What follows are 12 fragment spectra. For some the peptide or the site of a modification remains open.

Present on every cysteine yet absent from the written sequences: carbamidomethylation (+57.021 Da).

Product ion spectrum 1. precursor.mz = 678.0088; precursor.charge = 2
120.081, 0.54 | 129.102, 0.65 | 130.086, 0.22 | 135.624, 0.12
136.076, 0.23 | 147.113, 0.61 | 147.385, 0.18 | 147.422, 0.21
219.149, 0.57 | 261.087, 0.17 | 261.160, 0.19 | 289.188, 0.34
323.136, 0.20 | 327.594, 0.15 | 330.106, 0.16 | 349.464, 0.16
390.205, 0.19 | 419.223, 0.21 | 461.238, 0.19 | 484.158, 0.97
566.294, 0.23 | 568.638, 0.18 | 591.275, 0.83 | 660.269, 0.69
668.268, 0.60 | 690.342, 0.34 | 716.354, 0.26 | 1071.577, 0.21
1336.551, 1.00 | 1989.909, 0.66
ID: unassigned

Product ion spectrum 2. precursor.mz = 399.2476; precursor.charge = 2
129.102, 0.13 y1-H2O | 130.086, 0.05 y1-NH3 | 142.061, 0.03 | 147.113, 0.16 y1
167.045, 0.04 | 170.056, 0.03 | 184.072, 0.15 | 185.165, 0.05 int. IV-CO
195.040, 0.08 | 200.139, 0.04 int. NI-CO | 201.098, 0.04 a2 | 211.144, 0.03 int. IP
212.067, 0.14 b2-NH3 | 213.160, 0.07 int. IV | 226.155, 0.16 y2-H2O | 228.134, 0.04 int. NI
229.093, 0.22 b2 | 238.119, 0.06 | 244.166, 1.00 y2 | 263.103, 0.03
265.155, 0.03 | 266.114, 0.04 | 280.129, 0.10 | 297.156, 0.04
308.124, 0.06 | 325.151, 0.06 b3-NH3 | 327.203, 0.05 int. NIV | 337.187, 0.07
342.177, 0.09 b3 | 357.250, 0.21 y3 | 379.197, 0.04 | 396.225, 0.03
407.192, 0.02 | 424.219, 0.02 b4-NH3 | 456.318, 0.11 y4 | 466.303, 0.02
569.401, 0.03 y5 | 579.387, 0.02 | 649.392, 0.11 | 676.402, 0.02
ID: NNIVIPK
Confidence in the match: 0.85
Next best: none of these 0.15
Modified residues: none
Molecular formula: C36H64N10O10

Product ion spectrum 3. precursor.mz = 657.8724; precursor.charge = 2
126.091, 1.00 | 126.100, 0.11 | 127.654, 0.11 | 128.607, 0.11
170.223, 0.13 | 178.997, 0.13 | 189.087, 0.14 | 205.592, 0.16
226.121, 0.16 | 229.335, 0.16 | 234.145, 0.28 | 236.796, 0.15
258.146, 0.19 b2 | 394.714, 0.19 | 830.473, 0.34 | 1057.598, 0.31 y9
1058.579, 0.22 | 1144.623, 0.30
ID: EKIDNIVKNNK
Confidence in the match: 0.50
Next best: none of these 0.50

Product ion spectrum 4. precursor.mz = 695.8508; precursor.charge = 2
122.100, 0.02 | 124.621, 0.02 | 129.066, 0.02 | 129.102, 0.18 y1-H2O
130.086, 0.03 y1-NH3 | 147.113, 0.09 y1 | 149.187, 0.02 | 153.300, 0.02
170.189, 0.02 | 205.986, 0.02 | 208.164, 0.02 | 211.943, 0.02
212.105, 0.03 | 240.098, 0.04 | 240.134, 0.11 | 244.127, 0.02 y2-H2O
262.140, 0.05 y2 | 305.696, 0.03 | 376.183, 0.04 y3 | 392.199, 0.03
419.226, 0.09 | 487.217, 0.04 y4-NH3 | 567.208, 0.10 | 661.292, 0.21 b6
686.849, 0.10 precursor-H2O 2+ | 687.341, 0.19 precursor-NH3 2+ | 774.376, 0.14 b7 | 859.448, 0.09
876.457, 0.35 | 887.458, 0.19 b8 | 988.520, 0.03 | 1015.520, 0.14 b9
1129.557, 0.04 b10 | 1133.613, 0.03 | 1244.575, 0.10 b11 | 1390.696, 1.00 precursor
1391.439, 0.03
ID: RTNSSDLLQNDK
Confidence in the match: 0.98
Next best: -
Modified residues: none
Molecular formula: C55H95N19O23
Taxon: Trichoplusia ni

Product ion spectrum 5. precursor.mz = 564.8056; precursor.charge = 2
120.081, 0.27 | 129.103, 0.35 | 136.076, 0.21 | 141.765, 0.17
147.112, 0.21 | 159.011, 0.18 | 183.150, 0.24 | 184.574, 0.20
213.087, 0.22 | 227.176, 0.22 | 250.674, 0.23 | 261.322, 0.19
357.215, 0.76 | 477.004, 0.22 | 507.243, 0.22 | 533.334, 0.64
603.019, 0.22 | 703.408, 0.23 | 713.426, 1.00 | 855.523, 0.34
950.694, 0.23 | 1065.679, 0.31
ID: unknown

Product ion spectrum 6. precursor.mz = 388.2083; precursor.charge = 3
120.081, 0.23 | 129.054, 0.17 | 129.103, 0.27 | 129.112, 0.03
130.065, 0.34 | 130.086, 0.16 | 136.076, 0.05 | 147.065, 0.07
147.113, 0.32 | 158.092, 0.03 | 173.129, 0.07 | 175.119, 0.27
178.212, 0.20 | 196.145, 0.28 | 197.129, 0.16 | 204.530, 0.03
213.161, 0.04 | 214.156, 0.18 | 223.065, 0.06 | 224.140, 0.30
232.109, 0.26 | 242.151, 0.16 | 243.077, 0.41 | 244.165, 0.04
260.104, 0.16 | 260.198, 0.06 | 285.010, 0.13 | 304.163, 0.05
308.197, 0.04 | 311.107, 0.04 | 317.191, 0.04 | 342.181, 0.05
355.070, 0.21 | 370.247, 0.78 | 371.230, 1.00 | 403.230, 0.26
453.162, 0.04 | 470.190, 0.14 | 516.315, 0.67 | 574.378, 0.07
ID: no reliable match

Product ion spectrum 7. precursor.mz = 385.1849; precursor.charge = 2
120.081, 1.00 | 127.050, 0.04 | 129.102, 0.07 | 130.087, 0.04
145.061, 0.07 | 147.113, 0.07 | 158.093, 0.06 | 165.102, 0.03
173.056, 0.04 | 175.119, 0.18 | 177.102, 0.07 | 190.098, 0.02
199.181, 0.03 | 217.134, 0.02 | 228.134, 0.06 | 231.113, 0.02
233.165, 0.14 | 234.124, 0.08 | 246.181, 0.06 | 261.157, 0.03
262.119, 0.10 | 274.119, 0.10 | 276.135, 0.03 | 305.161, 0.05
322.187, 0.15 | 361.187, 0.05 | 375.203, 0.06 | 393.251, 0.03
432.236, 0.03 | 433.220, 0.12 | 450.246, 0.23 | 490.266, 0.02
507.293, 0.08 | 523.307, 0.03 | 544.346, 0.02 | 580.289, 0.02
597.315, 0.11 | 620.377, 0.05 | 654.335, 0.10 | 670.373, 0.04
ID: unassigned

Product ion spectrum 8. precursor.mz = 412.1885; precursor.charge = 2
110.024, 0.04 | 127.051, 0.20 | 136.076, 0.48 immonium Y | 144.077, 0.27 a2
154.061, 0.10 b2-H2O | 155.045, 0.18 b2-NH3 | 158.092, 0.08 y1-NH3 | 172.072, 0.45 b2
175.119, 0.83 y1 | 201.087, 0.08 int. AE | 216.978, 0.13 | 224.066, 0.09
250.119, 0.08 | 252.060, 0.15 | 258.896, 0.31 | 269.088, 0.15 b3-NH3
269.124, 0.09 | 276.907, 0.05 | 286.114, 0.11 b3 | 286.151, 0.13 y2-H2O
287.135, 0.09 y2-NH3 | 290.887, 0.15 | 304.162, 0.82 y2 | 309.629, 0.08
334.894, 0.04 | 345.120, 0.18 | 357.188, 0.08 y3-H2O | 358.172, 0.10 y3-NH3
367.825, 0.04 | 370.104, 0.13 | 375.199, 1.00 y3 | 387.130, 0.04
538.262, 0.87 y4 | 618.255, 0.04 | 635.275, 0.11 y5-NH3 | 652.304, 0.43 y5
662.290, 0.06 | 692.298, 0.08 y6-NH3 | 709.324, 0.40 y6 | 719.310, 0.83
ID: NGNYAER
Confidence in the match: 0.95
Next best: -
Modified residues: none
Molecular formula: C33H50N12O13
Taxon: Spodoptera frugiperda

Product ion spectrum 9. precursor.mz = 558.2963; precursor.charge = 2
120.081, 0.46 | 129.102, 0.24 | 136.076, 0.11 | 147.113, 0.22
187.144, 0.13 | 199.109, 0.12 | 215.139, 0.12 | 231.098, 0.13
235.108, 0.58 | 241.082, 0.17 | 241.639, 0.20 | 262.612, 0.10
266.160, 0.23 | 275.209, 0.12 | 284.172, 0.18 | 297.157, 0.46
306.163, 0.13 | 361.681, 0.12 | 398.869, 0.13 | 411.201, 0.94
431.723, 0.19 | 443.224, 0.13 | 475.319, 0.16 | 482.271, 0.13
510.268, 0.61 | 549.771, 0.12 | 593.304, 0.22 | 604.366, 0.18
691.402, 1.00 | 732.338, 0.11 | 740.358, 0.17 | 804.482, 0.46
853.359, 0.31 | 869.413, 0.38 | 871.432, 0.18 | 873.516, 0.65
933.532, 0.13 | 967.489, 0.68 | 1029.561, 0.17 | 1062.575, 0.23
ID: no confident match

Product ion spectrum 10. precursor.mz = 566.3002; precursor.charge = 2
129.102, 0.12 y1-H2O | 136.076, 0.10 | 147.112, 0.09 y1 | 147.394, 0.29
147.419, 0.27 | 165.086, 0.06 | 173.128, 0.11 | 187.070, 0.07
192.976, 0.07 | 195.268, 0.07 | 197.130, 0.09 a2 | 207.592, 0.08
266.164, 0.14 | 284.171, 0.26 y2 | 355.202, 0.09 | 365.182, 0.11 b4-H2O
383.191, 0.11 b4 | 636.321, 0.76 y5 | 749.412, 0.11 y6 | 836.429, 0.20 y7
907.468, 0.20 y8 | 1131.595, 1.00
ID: (pyro)-QLASISQHHK
Confidence in the match: 0.98
Next best: -
Modified residues: cyclisation to pyroglutamate on the N-terminus
Molecular formula: C49H78N16O15
Taxon: Trichoplusia ni

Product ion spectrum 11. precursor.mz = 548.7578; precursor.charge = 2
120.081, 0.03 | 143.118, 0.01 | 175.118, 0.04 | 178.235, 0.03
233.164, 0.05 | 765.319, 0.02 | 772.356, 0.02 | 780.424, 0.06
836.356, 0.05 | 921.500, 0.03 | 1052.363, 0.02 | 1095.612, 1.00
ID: unidentified

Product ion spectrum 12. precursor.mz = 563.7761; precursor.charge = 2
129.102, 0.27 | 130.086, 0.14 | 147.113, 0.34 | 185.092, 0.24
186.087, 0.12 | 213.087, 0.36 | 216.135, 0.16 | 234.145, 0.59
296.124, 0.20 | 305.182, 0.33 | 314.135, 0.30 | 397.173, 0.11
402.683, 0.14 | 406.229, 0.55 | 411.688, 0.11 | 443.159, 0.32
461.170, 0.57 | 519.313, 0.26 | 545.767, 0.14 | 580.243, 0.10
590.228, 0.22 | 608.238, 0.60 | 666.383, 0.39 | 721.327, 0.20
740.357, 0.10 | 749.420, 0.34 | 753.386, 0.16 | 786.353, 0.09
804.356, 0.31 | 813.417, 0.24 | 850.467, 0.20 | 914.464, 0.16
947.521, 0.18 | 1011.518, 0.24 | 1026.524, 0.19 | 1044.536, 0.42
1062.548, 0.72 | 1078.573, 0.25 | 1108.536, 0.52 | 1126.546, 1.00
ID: unidentified

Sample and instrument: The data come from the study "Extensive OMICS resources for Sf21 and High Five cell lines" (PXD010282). Organisms in this study: Spodoptera frugiperda and Trichoplusia ni. Digestion: trypsin. Where isotope peaks gave a fragment's charge, it was converted to its singly charged m/z.